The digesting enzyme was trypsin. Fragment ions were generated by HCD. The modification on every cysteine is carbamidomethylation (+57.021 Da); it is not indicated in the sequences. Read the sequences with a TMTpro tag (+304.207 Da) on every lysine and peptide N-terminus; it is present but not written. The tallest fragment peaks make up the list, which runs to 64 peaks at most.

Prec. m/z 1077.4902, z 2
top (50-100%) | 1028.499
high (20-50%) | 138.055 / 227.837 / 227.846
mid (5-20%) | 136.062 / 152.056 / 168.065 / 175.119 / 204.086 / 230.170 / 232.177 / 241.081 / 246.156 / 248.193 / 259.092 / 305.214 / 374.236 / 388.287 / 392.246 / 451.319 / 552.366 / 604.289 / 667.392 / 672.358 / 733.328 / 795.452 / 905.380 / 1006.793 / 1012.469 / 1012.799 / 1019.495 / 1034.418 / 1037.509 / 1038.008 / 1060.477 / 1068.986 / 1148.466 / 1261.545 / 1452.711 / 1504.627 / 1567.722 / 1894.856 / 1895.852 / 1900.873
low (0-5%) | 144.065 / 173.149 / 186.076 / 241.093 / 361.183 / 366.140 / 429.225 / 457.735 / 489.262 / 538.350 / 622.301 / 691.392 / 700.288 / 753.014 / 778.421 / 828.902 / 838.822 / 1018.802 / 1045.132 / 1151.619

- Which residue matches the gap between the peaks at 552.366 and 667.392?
  Peak-to-peak difference 115.026; matches aspartate (D), residue mass 115.027.

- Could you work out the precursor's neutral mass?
  Neutral mass = 2 × (m/z − 1.00728) = 2152.966 Da.

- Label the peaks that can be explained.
  1028.499,prec-H3PO4++
552.366,y2
451.319,y1
1504.627,b11-H3PO4
667.392,y3
305.214,cleaved tag
604.289,b3-H3PO4
1034.418,b7-H3PO4
1452.711,y10
1148.466,b8-H3PO4
733.328,b4-H3PO4
905.380,b6-H3PO4
1261.545,b9-H3PO4
795.452,y4
1151.619,y7
489.262,b2-H3PO4
778.421,y4-NH3

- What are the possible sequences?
  S(ph)DDEGDENLQDTK
Confidence in the match: high, 99%

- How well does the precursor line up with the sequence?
  The calculated value is m/z 1077.4902, and the resulting error is 0.0 ppm.

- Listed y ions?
  y1, y2, y3, y4, y7 and y10.